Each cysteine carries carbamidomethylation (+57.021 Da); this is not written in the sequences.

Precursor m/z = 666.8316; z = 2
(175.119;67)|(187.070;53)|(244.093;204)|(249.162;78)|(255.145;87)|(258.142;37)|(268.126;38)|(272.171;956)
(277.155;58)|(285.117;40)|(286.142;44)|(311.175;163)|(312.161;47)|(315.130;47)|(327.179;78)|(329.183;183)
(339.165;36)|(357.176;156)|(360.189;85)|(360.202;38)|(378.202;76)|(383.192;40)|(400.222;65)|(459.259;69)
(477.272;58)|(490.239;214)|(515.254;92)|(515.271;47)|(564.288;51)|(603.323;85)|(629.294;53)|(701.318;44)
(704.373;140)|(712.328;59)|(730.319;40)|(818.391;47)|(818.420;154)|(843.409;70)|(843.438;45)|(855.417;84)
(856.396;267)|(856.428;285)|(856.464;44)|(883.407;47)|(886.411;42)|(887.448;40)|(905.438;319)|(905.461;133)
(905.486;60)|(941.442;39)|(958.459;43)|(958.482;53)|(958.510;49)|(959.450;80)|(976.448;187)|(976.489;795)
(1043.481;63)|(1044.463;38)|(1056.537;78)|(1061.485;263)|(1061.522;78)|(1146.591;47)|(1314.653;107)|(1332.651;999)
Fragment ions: 175.119 -> y1, 272.171 -> y2, 490.239 -> y3, 603.323 -> y4, 704.373 -> y5, 818.420 -> y6, 905.438 -> y7, 976.489 -> y8, 1146.591 -> y10, 187.070 -> b2, 244.093 -> b3, 357.176 -> b4, 515.254 -> b6, 629.294 -> b7, 730.319 -> b8, 843.409 -> b9, 1061.485 -> b10, 255.145 -> y2-NH3, 887.448 -> y7-H2O, 958.482 -> y8-H2O, 959.450 -> y8-NH3, 339.165 -> b4-H2O, 712.328 -> b8-H2O, 1043.481 -> b10-H2O, 1044.463 -> b10-NH3, 329.183 -> a4, 1332.651 -> precursor, 286.142 -> int. DGI
Assignment: ADGIASNTLW(+31.99)PR - high, 90%
Elemental formula: C57H89N17O20
Calculated monoisotopic mass: 1331.6470 Da
Mass error: +1.3 ppm
Matched intensity: 66%
Bonds covered: 10 of 11
Order taken from the database: A1-D2

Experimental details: Conditions of this sample: organism: Mycobacterium bovis BCG; medium: Sauton medium; extract: SDS-PAGE gel band, in-gel trypsin digest. The proteins underwent trypsin digestion. Mass spectrometer: TripleTOF 5600.